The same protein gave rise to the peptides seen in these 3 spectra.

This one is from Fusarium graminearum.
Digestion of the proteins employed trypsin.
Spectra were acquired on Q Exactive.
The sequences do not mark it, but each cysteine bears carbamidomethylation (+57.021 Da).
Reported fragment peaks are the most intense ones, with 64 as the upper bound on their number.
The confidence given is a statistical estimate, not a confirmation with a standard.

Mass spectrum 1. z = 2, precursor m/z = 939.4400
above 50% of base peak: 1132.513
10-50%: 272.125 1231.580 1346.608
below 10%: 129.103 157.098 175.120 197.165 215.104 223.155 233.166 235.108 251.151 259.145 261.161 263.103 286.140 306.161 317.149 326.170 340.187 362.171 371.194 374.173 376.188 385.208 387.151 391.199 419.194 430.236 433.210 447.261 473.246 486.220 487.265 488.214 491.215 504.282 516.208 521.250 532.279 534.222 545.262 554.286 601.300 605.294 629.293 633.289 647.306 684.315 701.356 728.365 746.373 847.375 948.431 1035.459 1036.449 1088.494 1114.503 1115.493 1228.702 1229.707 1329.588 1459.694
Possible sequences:
- GVDFIDVPSTYYTNMR [firm, 99%]
Matched peaks:
- 175.120: y1
- 306.161: y2
- 521.250: y4
- 684.315: y5
- 847.375: y6
- 948.431: y7
- 1035.459: y8
- 1132.513: y9
- 1231.580: y10
- 1346.608: y11
- 1459.694: y12
- 157.098: b2
- 272.125: b3
- 419.194: b4
- 532.279: b5
- 647.306: b6
- 746.373: b7
- 1114.503: y9-H2O
- 1115.493: y9-NH3
- 1329.588: y11-NH3
- 629.293: b6-H2O
- 728.365: b7-H2O
- 129.103: a2
- 391.199: a4
- 504.282: a5
- 215.104: int. VD
- 233.166: int. FI-CO
- 235.108: int. DF-CO
- 261.161: int. FI
- 263.103: int. DF
- 286.140: int. PST
- 362.171: int. VDF
- 376.188: int. DFI
- 385.208: int. VPST
- 491.215: int. DFID

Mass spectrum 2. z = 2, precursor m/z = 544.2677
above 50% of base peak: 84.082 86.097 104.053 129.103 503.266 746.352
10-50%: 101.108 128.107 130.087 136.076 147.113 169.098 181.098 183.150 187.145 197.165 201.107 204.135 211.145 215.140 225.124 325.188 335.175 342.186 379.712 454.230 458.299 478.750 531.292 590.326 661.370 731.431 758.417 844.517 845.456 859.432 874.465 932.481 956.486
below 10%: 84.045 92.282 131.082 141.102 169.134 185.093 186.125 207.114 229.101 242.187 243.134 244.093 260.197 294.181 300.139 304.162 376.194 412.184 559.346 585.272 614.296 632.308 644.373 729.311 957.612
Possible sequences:
- MPINEPAMGK [firm, 99%]
Matched peaks:
- 147.113: y1
- 204.135: y2
- 335.175: y3
- 503.266: y5
- 632.308: y6
- 746.352: y7
- 859.432: y8
- 956.486: y9
- 478.750: y9^2
- 229.101: b2
- 342.186: b3
- 585.272: b5
- 129.103: y1-H2O
- 130.087: y1-NH3
- 186.125: y2-H2O
- 614.296: y6-H2O
- 201.107: a2
- 300.139: int. PAM
- 325.188: int. PIN
- 412.184: int. NEPA
- 454.230: int. PINE
- 84.045: immonium E-H2O
- 84.082: immonium K-NH3
- 86.097: immonium L/I
- 101.108: immonium K
- 104.053: immonium M

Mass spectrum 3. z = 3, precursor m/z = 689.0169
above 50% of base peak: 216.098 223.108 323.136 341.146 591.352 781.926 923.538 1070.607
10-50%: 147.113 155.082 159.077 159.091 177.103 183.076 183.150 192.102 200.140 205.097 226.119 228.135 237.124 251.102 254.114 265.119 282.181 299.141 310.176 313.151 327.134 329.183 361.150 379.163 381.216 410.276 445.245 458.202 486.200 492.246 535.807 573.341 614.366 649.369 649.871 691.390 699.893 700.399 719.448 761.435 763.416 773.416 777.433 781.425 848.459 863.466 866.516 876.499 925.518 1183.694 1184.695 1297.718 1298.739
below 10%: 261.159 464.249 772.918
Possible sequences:
- (-17.03)-QAASYYTNLFGFKPIAYK [firm, 99%]
Matched peaks:
- 147.113: y1
- 310.176: y2
- 381.216: y3
- 591.352: y5
- 719.448: y6
- 866.516: y7
- 923.538: y8
- 1070.607: y9
- 535.807: y9^2
- 1183.694: y10
- 649.369: y11^2
- 699.893: y12^2
- 781.425: y13^2
- 183.076: b2
- 254.114: b3
- 341.146: b4
- 772.918: y13-NH3^2
- 323.136: b4-H2O
- 486.200: b5-H2O
- 155.082: a2
- 226.119: a3
- 313.151: a4
- 159.077: int. AS
- 177.103: int. FG-CO
- 200.140: int. NL-CO
- 205.097: int. FG
- 216.098: int. TN
- 223.108: int. SY-CO
- 228.135: int. NL
- 237.124: int. YT-CO
- 251.102: int. SY
- 261.159: int. LF
- 265.119: int. YT
- 282.181: int. PIA
- 299.141: int. YY-CO
- 327.134: int. YY
- 329.183: int. TNL
- 361.150: int. YTN-H2O
- 379.163: int. YTN
- 410.276: int. KPIA
- 445.245: int. PIAY
- 492.246: int. YTNL
- 700.399: y12^2 isotope
- 773.416: y13-NH3^2 isotope
- 781.926: y13^2 isotope
- 1184.695: y10 isotope

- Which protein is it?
  4-hydroxyphenylpyruvate dioxygenase (FUG_LOCUS355963, A0A2H3FGZ3, Gibberella zeae).

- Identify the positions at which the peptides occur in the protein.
  QAASYYTNLFGFKPIAYK (56-73), MPINEPAMGK (279-288), GVDFIDVPSTYYTNMR (326-341).

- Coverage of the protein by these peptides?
  10% (44 of 424 residues).